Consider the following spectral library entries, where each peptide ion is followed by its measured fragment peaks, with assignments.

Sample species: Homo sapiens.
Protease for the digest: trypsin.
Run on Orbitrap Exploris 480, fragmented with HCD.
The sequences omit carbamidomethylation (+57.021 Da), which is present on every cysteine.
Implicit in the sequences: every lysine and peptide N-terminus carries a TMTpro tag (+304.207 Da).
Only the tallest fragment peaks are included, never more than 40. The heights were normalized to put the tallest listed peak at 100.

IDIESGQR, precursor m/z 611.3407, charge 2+
110.071   11
112.087   7 <imm(R-NH3)>
116.071   5
118.508   4
136.062   5
158.092   8 <y1-NH3>
170.081   5
175.119   39 <y1>
186.087   5 <internal-GQ>
198.076   7
201.123   4
230.170   17
269.124   4
286.151   7 <y2-NH3>
305.215   13 <tag ion>
326.146   10
343.172   5 <y3-NH3>
360.199   7 <y3>
390.304   7 <a1>
413.178   4
418.298   8 <b1>
430.204   7 <y4-NH3>
447.231   36 <y4>
451.320   7
533.325   27 <b2>
576.274   5 <y5>
646.410   12 <b3>
689.358   73 <y6>
775.452   13 <b4>
787.359   4 <y7-NH3>
804.385   9 <y7>
862.485   4 <b5>
992.513   10
1047.530   6
1048.534   12
1049.535   32
1064.549   17
1065.553   31
1066.559   100
1095.557   6
Certainty: very strong

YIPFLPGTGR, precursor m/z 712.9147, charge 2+
112.087   5 <imm(R-NH3)>
120.081   9 <imm(F)>
155.081   5 <internal-PG>
175.119   15 <y1>
217.133   4 <internal-PF-CO>
230.066   5
230.170   13
245.128   11 <internal-PF>
256.129   6 <internal-PGT>
305.214   10 <tag ion>
330.177   6
358.212   9 <internal-IPF>
385.135   5
398.250   4
427.228   13
440.282   17 <a1>
451.320   6
453.208   6
468.277   44 <b1>
470.235   23 <y5-NH3>
487.262   24 <y5>
553.367   7 <a2>
581.361   34 <b2>
600.346   6 <y6>
670.365   6
783.451   4
797.487   4 <a4>
825.481   13 <b4>
827.439   7 <y8-NH3>
844.466   47 <y8>
957.552   13 <y9>
1120.612   5
1195.660   10
1225.677   4
1251.682   7
1252.680   13
1267.695   19
1268.700   33
1269.704   100
1298.702   5
Certainty: very strong